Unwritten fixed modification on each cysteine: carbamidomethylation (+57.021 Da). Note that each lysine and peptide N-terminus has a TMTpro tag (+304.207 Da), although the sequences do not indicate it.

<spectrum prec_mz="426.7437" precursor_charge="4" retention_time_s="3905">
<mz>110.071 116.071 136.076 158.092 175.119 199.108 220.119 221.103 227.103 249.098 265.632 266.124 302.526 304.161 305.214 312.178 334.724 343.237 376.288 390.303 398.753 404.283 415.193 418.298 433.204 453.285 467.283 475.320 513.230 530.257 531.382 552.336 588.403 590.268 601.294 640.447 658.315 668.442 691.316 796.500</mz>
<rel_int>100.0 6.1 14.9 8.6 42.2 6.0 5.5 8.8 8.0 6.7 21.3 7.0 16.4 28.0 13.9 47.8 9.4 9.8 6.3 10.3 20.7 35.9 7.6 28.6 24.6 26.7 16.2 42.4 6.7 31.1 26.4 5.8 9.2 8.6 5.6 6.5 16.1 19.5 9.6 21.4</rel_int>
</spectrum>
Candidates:
1) ILHQHLGAPEER (0.99)
Calculated monoisotopic mass: 1702.9439 Da; Mass error: +1.0 ppm; Bond coverage: 11 of 11; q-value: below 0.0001; Protein's organism: Homo sapiens; Order not shown by the fragments: none
Peaks accounted for: Imm-H 110.071, y1-NH3 158.092, y1 175.119, int PE-CO 199.108, int PE 227.103, y4^2 265.632, int HQ 266.124, y2 304.161, whole tag 305.214, b3^2 334.724, a1 390.303, b4^2 398.753, y3-H2O 415.193, b1 418.298, y3 433.204, b5^2 467.283, y4-NH3 513.230, y4 530.257, b2 531.382, b7^2 552.336, y5 601.294, a3 640.447, y6 658.315, b3 668.442, b4 796.500

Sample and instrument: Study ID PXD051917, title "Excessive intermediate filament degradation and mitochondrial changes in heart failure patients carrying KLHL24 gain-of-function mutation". The biological material was derived from Homo sapiens. Digestion: trypsin. Instrument: Orbitrap Exploris 480; fragmentation: HCD.